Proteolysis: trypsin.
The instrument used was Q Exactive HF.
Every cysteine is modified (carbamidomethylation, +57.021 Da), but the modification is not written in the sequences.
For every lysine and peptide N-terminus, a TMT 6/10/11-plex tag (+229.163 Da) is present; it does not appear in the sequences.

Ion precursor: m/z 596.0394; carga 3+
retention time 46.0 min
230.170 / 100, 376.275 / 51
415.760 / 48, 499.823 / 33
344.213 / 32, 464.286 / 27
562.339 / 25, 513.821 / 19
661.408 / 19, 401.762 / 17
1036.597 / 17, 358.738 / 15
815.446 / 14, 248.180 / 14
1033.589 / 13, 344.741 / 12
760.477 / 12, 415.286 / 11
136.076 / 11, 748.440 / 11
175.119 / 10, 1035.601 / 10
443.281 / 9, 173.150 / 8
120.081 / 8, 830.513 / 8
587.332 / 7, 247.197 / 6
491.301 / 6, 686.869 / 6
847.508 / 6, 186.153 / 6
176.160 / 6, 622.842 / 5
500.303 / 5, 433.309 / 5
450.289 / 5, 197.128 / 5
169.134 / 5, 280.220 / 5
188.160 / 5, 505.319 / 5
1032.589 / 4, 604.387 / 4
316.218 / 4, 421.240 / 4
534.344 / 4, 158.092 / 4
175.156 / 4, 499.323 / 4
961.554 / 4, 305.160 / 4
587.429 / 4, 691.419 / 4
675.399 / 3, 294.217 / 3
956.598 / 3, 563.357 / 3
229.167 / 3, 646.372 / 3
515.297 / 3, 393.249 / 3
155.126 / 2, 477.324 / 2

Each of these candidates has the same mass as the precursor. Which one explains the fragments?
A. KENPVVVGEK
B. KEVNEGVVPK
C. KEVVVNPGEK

Best fit: A

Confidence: high, 99%
Interpreted peaks:
m/z 230.170: tag ion
m/z 376.275: y1
m/z 415.760: b3++
m/z 464.286: b4++
m/z 562.339: y3
m/z 513.821: b5++
m/z 661.408: y4
m/z 358.738: b2++
m/z 760.477: y5
m/z 830.513: b3
m/z 505.319: y2
m/z 587.429: b1
m/z 294.217: b1++
m/z 956.598: y7
m/z 563.357: b6++
Probably co-isolated: NVGSLDK (2+), giving b2 443.281, y2 491.301, b3 500.303, b4 587.332, y3 604.387, y4 691.419, y5 748.440, b6 815.446, y6 847.508